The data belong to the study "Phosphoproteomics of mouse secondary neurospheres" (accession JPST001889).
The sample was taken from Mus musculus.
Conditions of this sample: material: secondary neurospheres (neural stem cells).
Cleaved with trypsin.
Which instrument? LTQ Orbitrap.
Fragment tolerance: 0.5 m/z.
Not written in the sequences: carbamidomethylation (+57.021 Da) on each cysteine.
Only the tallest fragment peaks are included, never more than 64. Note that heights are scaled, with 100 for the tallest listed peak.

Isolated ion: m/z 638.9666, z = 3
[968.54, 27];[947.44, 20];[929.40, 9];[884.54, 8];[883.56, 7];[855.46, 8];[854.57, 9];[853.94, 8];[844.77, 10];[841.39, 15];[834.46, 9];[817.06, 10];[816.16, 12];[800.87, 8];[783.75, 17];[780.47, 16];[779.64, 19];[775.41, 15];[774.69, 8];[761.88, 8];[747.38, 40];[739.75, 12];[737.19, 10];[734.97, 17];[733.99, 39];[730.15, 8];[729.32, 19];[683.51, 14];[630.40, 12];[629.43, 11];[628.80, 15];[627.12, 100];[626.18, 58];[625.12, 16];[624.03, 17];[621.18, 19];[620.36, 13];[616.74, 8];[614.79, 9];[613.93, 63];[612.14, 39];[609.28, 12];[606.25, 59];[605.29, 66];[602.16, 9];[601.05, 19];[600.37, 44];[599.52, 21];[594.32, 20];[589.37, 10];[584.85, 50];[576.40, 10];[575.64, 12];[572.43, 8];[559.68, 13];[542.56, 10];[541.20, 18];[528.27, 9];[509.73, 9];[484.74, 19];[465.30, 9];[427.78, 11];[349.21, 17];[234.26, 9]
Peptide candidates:
1) EQVYNISINGS[Phospho]PLADSK | very high
Modifications: phosphorylation on S11 | Formula: C79H128N21O32P | Calculated monoisotopic mass: 1913.8772 Da | Precursor mass error: +0.4 ppm | Bond coverage: 7 of 16 | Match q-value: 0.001 | Species: Mus musculus | Measured neutral mass: 1913.878 Da | Residues whose order the peaks leave open: E1-I6, G10-S11, P12-A14, S16-K17
Peak assignments: 234.26 y2; 349.21 y3; 630.40 y6; 854.57 y8; 427.78 y8++; 968.54 y9; 484.74 y9++; 541.20 y10++; 584.85 y11++; 747.38 b6; 834.46 b7; 947.44 b8; 841.39 b15++; 884.54 y16-H2O++; 729.32 b6-H2O; 594.32 b11-H3PO4++; 774.69 b14-H2O++; 730.15 b6-H2O isotope